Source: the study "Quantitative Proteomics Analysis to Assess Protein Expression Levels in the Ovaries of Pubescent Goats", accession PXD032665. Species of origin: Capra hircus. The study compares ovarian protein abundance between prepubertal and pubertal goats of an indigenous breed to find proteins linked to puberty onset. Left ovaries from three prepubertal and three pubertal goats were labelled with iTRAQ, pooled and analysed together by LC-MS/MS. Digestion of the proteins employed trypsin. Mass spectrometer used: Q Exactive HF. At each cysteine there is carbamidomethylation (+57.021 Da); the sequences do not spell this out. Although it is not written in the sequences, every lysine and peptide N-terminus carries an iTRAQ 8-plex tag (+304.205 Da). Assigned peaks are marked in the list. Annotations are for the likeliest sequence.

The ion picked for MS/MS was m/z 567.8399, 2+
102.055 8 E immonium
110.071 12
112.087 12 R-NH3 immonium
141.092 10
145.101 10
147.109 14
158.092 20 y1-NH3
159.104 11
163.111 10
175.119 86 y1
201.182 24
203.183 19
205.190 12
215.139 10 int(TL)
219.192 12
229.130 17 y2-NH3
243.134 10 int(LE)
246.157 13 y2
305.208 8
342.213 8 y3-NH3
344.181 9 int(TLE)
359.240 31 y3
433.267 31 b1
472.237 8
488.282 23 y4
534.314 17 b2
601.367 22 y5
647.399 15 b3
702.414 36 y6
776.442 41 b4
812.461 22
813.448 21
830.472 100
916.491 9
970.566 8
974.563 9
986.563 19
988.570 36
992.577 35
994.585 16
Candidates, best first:
1. QTLELAR (99%)
PTMs: only the fixed ones; Precursor error: -5.2 ppm; Explained intensity: 49%; Bonds covered: 6 of 6; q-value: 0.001